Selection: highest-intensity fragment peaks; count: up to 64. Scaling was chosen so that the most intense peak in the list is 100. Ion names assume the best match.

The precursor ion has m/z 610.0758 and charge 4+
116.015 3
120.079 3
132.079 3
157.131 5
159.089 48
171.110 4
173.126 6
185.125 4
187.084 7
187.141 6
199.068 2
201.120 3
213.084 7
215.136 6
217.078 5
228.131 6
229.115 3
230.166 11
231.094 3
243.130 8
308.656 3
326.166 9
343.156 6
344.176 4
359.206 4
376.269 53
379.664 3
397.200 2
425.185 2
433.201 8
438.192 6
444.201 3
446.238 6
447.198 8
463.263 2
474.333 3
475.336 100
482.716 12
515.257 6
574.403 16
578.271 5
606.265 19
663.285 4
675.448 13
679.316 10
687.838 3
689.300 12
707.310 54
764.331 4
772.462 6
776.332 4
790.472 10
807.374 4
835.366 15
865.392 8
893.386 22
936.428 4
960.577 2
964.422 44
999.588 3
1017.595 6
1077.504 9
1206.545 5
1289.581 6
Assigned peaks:
- 475.336: y2
- 707.310: b4
- 376.269: y1
- 159.089: immonium W
- 964.422: b6
- 893.386: b5
- 606.265: b3
- 574.403: y3
- 675.448: y4
- 689.300: b4-H2O
- 230.166: tag ion
- 790.472: y5
- 679.316: a4
- 1077.504: b7
- 326.166: internal-LET-H2O
- 243.130: internal-LE
- 865.392: a5
- 213.084: internal-ET-H2O
- 215.136: internal-TL
- 187.141: internal-TL-CO
- 446.238: b2
- 228.131: internal-LGG
- 772.462: y5-H2O
- 1017.595: y8
- 343.156: internal-GGLD
- 173.126: internal-TV-CO
- 1289.581: b9-H2O
- 157.131: internal-AL-CO
- 217.078: internal-DT
- 1206.545: b8
- 578.271: a3
- 185.125: internal-AL
- 171.110: internal-LG
- 359.206: b1
- 936.428: a6
- 344.176: internal-LET
- 229.115: internal-LD
- 999.588: y8-H2O
- 201.120: internal-TV
- 231.094: internal-ET
- 199.068: internal-DT-H2O
- 960.577: y7
Suggested sequence: [+229.1629]-ESC[+57.0215]TWALETLGGLDTVVK[+229.1629]
Match confidence: very high
PTMs: a TMT 6/10/11-plex tag on the N-terminus, carbamidomethylation on C3 and a TMT 6/10/11-plex tag on K18
Monoisotopic mass: 2436.2976 Da
Mass error: -9.6 ppm
Explained intensity: 84%
Bond coverage: 15 of 17
Organism: Mus musculus

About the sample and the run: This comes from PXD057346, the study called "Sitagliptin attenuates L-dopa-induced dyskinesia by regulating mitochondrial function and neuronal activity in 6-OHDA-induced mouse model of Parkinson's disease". Taxon: Mus musculus. Conditions of this sample: run type: fraction series; material: striatum; mixed conditions: vehicle + L-dopa and sitagliptin + L-dopa; fraction: fraction 03. Peptides were produced with trypsin as the protease. Instrument used: Orbitrap Exploris 240. Fragmentation used: HCD.